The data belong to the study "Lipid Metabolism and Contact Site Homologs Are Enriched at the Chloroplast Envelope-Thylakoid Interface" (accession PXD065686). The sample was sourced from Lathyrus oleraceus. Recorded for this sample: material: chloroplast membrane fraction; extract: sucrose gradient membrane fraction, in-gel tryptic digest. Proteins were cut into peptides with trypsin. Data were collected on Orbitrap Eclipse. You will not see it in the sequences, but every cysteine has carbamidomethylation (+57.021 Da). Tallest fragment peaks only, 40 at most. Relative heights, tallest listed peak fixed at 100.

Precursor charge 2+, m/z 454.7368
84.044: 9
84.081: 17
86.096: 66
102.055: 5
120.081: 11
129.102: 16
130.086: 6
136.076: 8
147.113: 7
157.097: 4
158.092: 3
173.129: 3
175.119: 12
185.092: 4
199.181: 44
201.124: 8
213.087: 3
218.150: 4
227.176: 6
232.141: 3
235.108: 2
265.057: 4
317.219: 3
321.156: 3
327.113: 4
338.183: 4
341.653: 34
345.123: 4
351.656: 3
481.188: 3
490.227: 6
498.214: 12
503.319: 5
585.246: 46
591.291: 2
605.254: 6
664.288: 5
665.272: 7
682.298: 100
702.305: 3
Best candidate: IIPSCYR [very high]
Modified residues: only the fixed ones | Chemical formula: C40H65N11O11S | Calculated mass: 907.4586 Da | Explained intensity: 75% | Backbone bonds with an ion: 5 of 6 | Protein's organism: Pisum sativum | Observed mass: 907.459 Da
Fragment annotation:
86.096  imm L/I
136.076  imm Y
157.097  internal-PS-CO
158.092  y1-NH3
175.119  y1
185.092  internal-PS
199.181  a2
227.176  b2
321.156  y2-NH3
327.113  internal-PSC-H2O
338.183  y2
341.653  y5 2+
345.123  internal-PSC
481.188  y3-NH3
498.214  y3
585.246  y4
664.288  y5-H2O
665.272  y5-NH3
682.298  y5